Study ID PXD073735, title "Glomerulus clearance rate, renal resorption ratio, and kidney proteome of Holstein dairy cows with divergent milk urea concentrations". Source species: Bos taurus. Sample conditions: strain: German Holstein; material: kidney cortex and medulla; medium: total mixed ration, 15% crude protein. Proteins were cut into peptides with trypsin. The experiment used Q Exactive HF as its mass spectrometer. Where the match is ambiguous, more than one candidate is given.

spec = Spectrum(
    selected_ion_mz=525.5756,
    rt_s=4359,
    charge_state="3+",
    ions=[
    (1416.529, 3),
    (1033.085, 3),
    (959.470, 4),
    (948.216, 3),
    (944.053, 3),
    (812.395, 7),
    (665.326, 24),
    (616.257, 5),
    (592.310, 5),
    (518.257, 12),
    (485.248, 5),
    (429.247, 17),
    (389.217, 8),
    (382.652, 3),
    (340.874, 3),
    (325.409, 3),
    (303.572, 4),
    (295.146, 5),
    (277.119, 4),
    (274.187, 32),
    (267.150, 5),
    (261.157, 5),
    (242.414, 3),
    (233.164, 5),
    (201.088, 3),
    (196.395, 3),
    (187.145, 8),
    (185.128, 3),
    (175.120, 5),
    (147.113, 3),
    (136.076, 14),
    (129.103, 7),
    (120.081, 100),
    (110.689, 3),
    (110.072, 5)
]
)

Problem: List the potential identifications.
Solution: AQDTAEFFFEDVR, very strong, 99%

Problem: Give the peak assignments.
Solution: {"imm. F": 120.081, "y2": 274.187, "y5": 665.326, "y4": 518.257, "y3": 389.217, "y6": 812.395, "y1": 175.120, "internal-FF-CO": 267.150, "b6": 616.257, "internal-FF": 295.146, "y7": 959.470, "internal-EF": 277.119, "internal-AE": 201.088}